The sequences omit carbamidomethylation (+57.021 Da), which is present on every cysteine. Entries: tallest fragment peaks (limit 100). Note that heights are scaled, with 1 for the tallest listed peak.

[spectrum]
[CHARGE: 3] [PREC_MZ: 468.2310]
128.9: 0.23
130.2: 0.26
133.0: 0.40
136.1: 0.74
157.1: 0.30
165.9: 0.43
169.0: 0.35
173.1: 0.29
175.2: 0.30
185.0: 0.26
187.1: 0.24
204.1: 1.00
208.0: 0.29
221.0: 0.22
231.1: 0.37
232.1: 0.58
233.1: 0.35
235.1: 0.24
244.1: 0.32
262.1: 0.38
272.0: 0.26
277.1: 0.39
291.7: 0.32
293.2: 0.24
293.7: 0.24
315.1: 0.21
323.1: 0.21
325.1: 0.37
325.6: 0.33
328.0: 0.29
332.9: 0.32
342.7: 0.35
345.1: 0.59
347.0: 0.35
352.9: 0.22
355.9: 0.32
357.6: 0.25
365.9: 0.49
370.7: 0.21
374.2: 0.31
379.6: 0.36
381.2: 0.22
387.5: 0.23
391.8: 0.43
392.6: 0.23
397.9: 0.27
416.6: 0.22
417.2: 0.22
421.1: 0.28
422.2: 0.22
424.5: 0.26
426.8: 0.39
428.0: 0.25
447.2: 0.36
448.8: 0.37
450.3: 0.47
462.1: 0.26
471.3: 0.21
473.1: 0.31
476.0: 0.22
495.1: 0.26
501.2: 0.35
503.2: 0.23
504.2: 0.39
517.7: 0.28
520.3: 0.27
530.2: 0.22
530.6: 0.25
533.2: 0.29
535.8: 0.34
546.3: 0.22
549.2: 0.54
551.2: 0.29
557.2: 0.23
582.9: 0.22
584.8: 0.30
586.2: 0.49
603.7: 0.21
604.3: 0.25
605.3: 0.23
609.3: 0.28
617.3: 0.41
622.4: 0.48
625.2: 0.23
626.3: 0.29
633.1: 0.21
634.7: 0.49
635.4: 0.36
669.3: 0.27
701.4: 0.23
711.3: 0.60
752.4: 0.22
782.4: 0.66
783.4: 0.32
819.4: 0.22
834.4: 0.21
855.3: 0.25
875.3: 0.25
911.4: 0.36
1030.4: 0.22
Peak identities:
244.1  y2
315.1  y3
473.1  y5
711.3  y7
782.4  y8
391.8  y8^2+
911.4  y9
586.2  y11^2+
232.1  b2
345.1  b3
133.0  a1
204.1  a2
783.4  y8 13C
Peptide matches:
1) CAIFEATHGTAPK - confident, 99%
PTMs: only the fixed ones
Formula: C61H95N17O19S
Calculated monoisotopic mass: 1401.6711 Da
Intensity explained: 20%
Bond coverage: 8 of 12
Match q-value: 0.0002
From protein: Isocitrate dehydrogenase [NADP] (Tery_0071, Q11A94)
Residues: 387-399
Organism: Trichodesmium erythraeum

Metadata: The sample was obtained from Trichodesmium erythraeum IMS101. Recorded for this sample: strain: IMS101. The enzyme used for digestion was trypsin. The instrument in this experiment was Orbitrap Fusion. Fragments were measured at unit resolution, so match them within 0.5 m/z.